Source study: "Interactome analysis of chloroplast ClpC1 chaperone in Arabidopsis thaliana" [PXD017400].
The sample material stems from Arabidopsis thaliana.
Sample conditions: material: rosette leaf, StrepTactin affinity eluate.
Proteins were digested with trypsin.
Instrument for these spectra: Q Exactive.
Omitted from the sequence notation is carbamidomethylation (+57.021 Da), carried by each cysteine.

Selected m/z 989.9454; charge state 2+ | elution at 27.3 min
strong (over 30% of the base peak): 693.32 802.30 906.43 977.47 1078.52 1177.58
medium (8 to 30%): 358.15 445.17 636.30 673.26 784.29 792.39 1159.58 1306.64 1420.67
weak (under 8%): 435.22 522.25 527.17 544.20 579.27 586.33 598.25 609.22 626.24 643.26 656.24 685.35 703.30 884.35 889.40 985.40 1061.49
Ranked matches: {"(+27.99)-MVGENNEVTANVGGGSSSNK": "fair"}
Matched peaks: 435.22 -> y4; 522.25 -> y5 +S; 579.27 -> y6 +G; 636.30 -> y7 +G; 693.32 -> y8 +G; 792.39 -> y9 +V; 906.43 -> y10 +N; 977.47 -> y11 +A; 1078.52 -> y12 +T; 1177.58 -> y13 +V; 1420.67 -> y15 +NE; 673.26 -> b6; 802.30 -> b7 +E; 889.40 -> y10-NH3; 1061.49 -> y12-NH3; 1159.58 -> y13-H2O; 656.24 -> b6-NH3; 784.29 -> b7-H2O; 884.35 -> b8-NH3; 985.40 -> b9-NH3